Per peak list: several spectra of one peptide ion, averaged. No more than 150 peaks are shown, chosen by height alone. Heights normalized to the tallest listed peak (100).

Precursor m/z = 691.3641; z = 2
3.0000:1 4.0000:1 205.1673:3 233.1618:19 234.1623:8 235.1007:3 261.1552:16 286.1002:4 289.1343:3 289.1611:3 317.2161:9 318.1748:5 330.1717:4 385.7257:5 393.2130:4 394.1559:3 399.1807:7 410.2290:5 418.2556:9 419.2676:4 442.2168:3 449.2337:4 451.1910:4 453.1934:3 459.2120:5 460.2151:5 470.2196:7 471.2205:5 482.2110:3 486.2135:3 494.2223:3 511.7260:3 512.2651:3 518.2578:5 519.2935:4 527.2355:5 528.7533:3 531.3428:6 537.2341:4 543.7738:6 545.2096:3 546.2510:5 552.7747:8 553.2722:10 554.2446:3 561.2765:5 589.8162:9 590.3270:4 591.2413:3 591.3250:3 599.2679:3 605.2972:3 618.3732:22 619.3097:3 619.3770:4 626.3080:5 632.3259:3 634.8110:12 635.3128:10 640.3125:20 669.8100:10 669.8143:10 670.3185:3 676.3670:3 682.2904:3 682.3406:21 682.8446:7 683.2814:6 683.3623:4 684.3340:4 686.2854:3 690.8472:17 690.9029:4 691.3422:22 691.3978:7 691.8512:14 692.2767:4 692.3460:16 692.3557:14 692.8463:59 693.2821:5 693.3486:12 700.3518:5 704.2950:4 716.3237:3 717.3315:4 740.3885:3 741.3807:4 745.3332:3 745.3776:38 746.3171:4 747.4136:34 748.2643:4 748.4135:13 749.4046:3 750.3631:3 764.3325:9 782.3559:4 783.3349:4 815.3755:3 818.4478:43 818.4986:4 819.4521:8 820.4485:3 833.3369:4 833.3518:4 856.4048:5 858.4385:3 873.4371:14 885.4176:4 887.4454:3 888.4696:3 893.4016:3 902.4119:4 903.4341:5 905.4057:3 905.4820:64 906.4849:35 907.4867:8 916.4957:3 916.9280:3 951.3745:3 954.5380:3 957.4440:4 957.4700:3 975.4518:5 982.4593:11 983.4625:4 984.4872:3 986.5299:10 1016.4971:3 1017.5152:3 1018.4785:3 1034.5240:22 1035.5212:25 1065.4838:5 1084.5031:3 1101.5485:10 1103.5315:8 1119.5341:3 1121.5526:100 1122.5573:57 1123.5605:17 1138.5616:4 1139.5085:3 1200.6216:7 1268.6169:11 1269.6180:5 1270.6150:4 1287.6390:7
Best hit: LFSESAESITGLK [99%]
Modified residues: none
Elemental formula: C61H100N14O22
Calculated mass: 1380.7137 Da
Intensity explained: 50%
Backbone bonds with an ion: 10 of 12
Stretches of unproven order: G11-K13
Ion assignments: 233.1618 [a2], 235.1007 [FS internal], 261.1552 [b2], 317.2161 [y3], 330.1717 [b3-18], 418.2556 [y4], 459.2120 [b4-18], 531.3428 [y5], 546.2510 [b5-18], 561.2765 [y11^2], 618.3732 [y6], 619.3770 [y6 M+1], 634.8110 [y12^2], 635.3128 [y12^2 M+1], 682.3406 [p-18^2], 682.8446 [p-18^2 M+1], 746.3171 [b7-18], 747.4136 [y7], 748.4135 [y7 M+1], 749.4046 [y7 M+2], 764.3325 [b7], 818.4478 [y8], 819.4521 [y8 M+1], 820.4485 [y8 M+2], 833.3518 [b8-18], 905.4820 [y9], 906.4849 [y9 M+1], 907.4867 [y9 M+2], 1016.4971 [y10-18], 1017.5152 [y10-18 M+1], 1034.5240 [y10], 1035.5212 [y10 M+1], 1065.4838 [b10], 1103.5315 [y11-18], 1121.5526 [y11], 1122.5573 [y11 M+1], 1123.5605 [y11 M+2], 1268.6169 [y12], 1269.6180 [y12 M+1], 1270.6150 [y12 M+2]

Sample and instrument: The sample analysed here came from Zea mays. Fragmentation was carried out by CID.